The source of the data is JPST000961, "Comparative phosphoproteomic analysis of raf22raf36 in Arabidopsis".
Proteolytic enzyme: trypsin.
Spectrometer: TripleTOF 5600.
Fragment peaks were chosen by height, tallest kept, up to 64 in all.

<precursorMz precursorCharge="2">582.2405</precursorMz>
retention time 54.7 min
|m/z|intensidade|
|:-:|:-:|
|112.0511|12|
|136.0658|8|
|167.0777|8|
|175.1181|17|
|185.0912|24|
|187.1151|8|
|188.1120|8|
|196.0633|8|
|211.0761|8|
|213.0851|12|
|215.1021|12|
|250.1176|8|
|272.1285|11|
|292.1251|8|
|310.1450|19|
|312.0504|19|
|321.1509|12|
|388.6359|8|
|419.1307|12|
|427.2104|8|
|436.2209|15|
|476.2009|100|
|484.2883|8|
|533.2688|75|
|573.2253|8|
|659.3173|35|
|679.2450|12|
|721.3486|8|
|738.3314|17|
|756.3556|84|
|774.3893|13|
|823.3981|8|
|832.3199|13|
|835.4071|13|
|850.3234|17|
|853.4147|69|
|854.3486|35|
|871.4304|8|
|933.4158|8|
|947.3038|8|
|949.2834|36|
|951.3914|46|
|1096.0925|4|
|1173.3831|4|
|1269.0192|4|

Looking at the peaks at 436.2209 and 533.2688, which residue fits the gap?
Here the gap is 97.0479, a match for proline (P) with its residue mass of 97.0528.

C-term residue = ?
R, that is, arginine.

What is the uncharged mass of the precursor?
It comes to 1162.466 Da, via (m/z − 1.00728) × 2.

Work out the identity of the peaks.
175.1181  y1
436.2209  y4
533.2688  y5
854.3486  y8
951.3914  y9
476.2009  y9^2
213.0851  b2
310.1450  b3
659.3173  y7-H3PO4
756.3556  y8-H3PO4
853.4147  y9-H3PO4
427.2104  y9-H3PO4^2
292.1251  b3-H2O
185.0912  a2
573.2253  precursor-H2O^2
419.1307  PPGS[Phospho] internal

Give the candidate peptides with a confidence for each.
#1 DPPPGS[Phospho]PSSSR [99%]

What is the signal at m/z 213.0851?
The peak at m/z 213.0851 comes from b2, that is, the first 2 residues (DP), charge 1+.

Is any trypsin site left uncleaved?
No, none.

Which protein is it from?
Trafficking protein particle complex II-specific subunit 120 homolog (TRS120, Q9FY61), residues 966 to 976; the same sequence is also encoded elsewhere (other genes: 2).

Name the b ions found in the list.
b2 and b3.